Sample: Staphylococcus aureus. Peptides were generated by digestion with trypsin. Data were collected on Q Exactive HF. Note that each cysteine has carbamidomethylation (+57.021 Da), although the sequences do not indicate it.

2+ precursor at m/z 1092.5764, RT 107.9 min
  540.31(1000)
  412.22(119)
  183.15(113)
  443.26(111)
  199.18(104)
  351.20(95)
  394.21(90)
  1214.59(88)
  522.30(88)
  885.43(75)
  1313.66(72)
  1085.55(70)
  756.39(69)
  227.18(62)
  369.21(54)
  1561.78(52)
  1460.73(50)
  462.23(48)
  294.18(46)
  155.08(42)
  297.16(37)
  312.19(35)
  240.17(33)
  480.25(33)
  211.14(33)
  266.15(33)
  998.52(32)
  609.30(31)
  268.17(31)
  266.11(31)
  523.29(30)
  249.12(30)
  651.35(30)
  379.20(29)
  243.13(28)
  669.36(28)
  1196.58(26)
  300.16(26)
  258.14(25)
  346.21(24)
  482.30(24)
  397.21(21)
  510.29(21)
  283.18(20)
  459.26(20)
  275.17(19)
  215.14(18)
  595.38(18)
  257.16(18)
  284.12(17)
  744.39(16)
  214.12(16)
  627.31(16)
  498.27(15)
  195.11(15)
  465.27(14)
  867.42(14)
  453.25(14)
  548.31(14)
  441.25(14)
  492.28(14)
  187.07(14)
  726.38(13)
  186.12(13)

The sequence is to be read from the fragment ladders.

A precursor at m/z 1092.5764 with charge 2+ means a neutral mass of 2183.138 Da.

The y series is read from the C-terminus and starts from water plus a proton (19.018):
y2 275.17: +256.15 = possibly K + Q
y3 346.21: +71.04 = A
y4 443.26: +97.05 = P
y5 540.31: +97.05 = P
y6 669.36: +129.05 = E
y7 756.39: +87.03 = S
y8 885.43: +129.04 = E
y9 998.52: +113.09 = L/I
y10 1085.55: +87.03 = S
y11 1214.59: +129.04 = E
y12 1313.66: +99.07 = V
y13 1460.73: +147.07 = F
y14 1561.78: +101.05 = T
End of the y ladder to MH+: 622.37 = a gap (residues unknown)

b ladder, read from the N-terminal end, beginning with a proton (1.007):
b2 227.18: +226.17 = maybe L/I + L/I
b 510.29: +283.11 = a gap (residues unknown)

Joining the ladders at b 510.29 and y 1561.78: 113.08 = L/I

The steps fix <226.17><283.11>LTFVESLESEPPA<256.15>, where a mass stands for residues that they leave open. L stands for leucine or isoleucine, which have the same mass.

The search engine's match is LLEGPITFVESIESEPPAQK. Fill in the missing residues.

- LL: calculated 226.168, observed 226.17
- EGP: calculated 283.117, observed 283.11
- QK: calculated 256.154, observed 256.15
Peptide mass: 2183.136 Da (calculated).

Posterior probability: 0.99
Fragment matches:
- internal GP, 155.08
- internal PI-CO, 183.15
- internal EG, 187.07
- internal PP, 195.11
- a2, 199.18
- internal PI, 211.14
- internal IT, 215.14
- b2, 227.18
- internal LE, 243.13
- internal TF, 249.12
- y2-H2O, 257.16
- y2-NH3, 258.14
- internal EGP-H2O, 266.11
- internal PPA, 266.15
- internal GPI, 268.17
- y2, 275.17
- internal EGP, 284.12
- internal PIT-H2O, 294.18
- internal PAQ, 297.16
- internal LEG, 300.16
- internal PIT, 312.19
- y3, 346.21
- internal GPIT, 369.21
- internal PPAQ, 394.21
- internal LEGP, 397.21
- y4, 443.26
- internal PITF, 459.26
- a5, 482.30
- b5-H2O, 492.28
- b5, 510.29
- y5-NH3, 523.29
- y5, 540.31
- y6-H2O, 651.35
- y6, 669.36
- y7, 756.39
- y8-H2O, 867.42
- y8, 885.43
- y9, 998.52
- y10, 1085.55
- y11-H2O, 1196.58
- y11, 1214.59
- y12, 1313.66
- y13, 1460.73
- y14, 1561.78